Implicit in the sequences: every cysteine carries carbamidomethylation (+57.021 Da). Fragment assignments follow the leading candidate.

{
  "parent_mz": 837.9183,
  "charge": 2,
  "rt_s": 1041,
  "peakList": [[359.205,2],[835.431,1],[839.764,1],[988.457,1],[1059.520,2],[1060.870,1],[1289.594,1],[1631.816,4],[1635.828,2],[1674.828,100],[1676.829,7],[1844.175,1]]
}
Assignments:
* 359.205 = y(3) +PSR
* 835.431 = y(7)
* 1059.520 = y(9) +SH
* 1674.828 = precursor
Proposed sequence: (carb)-LQTMVSHFTIDPSR
Reliability: very weak, 35%
Could also be: something unlisted - moderate, 65%
Precursor neutral mass: 1673.822 Da

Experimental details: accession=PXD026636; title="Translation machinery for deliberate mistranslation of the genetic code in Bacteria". Species: Escherichia coli. Sample details: material: affinity-purified GFP-mCherry reporter protein; extract: trypsin and chymotrypsin digest. Proteolytic enzyme: trypsin. MS/MS acquired on timsTOF Pro.